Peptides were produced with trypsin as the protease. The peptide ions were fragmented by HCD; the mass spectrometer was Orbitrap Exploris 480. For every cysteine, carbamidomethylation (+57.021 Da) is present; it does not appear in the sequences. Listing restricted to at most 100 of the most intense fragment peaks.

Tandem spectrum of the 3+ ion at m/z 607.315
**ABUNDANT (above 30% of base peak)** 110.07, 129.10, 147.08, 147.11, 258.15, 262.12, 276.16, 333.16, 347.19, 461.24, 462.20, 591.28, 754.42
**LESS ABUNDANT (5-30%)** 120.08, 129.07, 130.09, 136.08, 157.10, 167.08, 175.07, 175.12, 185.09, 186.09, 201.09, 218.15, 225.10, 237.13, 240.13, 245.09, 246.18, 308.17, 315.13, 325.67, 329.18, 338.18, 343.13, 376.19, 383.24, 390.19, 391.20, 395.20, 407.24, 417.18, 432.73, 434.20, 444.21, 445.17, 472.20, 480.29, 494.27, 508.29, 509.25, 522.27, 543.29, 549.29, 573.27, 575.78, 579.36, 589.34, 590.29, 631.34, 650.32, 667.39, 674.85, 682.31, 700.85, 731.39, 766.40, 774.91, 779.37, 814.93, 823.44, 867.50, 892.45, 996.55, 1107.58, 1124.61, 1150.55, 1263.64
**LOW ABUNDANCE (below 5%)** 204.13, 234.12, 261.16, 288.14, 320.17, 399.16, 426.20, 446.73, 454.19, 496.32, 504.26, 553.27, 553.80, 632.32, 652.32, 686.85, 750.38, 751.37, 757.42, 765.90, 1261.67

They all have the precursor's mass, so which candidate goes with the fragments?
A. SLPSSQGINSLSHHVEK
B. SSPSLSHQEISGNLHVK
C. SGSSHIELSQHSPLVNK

B, namely SSPSLSHQEISGNLHVK. Count the b and y ions that match: 3 for A, 16 for B and 2 for C.

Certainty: confident, 99%
Peak assignments: 110.07 -> Imm-H; 129.10 -> y1-H2O; 130.09 -> y1-NH3; 147.08 -> a2; 147.11 -> y1; 175.07 -> b2; 240.13 -> int(ISG-H2O); 246.18 -> y2; 258.15 -> int(ISG); 320.17 -> int(LSH-H2O); 338.18 -> int(LSH); 383.24 -> y3; 496.32 -> y4; 522.27 -> int(PSLSH); 549.29 -> y15³⁺; 553.80 -> y10-H2O²⁺; 631.34 -> y11²⁺; 650.32 -> int(PSLSHQ); 667.39 -> y6; 674.85 -> y12²⁺; 731.39 -> y13²⁺; 754.42 -> y7; 765.90 -> y14-H2O²⁺; 774.91 -> y14²⁺; 779.37 -> b15-NH3²⁺; 814.93 -> y15-NH3²⁺; 823.44 -> y15²⁺; 867.50 -> y8; 996.55 -> y9; 1107.58 -> y10-NH3; 1124.61 -> y10; 1261.67 -> y11